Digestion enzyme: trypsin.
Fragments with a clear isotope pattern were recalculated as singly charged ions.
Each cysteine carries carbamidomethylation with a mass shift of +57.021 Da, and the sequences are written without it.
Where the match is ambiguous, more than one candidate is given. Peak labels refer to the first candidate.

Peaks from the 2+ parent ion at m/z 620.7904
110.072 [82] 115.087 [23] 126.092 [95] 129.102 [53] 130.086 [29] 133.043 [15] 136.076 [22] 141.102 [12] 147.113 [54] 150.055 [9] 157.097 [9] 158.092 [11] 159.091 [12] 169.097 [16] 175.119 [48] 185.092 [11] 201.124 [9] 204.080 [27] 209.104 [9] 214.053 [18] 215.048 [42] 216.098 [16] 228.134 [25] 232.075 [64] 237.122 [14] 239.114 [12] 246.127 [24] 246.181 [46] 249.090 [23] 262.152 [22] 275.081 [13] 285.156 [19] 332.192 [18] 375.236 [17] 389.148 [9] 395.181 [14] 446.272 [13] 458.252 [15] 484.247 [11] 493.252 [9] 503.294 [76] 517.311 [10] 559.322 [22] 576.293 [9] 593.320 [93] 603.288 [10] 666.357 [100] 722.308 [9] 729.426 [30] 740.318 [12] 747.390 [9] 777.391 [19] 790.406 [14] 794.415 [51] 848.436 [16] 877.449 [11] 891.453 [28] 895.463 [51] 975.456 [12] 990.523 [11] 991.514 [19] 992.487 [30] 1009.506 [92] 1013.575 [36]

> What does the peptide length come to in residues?
11 residues long.

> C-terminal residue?
R, that is, arginine.

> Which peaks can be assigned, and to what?
y1 175.12 | y2 262.15 | y3 375.24 | y4 446.27 | y5 503.29 | y6 666.36 | y7 794.42 | y8 895.46 | y9 1009.51 | b2 232.08 | y1-NH3 158.09 | y7-NH3 777.39 | y8-H2O 877.45 | y9-NH3 992.49 | a2 204.08 | immonium C(cam) 133.04 | immonium Y 136.08

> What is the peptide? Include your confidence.
ACNTQYGALSR
ID confidence: very strong